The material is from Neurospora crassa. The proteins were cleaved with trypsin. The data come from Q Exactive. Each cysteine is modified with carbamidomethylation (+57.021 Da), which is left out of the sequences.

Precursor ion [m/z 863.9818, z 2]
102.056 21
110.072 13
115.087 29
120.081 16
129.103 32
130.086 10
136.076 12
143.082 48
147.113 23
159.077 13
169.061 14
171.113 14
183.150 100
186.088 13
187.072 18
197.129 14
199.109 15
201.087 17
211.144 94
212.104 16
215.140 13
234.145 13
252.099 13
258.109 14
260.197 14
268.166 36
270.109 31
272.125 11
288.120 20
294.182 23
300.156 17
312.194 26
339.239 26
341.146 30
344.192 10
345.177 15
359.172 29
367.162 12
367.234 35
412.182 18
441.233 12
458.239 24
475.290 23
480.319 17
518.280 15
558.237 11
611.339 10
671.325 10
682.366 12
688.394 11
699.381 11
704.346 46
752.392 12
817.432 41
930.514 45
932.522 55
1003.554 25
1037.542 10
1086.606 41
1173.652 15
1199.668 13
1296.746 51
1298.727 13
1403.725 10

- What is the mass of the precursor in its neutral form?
  1725.949 Da, from (m/z − 1.00728) × 2.

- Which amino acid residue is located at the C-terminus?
  It is lysine (K).

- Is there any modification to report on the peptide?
  No, none to report.

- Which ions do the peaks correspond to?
  147.113: y1 | 234.145: y2 | 475.290: y4 | 688.394: y6 | 932.522: y8 | 1003.554: y9 | 1173.652: y11 | 211.144: b2 | 611.339: b6 | 129.103: y1-H2O | 130.086: y1-NH3 | 344.192: y3-H2O | 345.177: y3-NH3 | 183.150: a2 | 270.109: internal TEG-H2O | 288.120: internal TEG | 294.182: internal PIT-H2O | 300.156: internal EGL | 312.194: internal PIT | 359.172: internal PFN | 441.233: internal PITE | 458.239: internal PFNV | 699.381: internal PFNVLQ | 102.056: immonium E | 120.081: immonium F

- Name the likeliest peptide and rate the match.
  {"LPITEGLAPFNVLQSK": "very likely, 90%"}

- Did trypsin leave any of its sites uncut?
  No missed sites.

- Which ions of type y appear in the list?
  y1, y2, y4, y6, y8, y9 and y11.

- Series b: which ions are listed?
  b2 and b6.

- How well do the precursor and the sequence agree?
  Computed m/z 863.9905, giving -10.1 ppm error.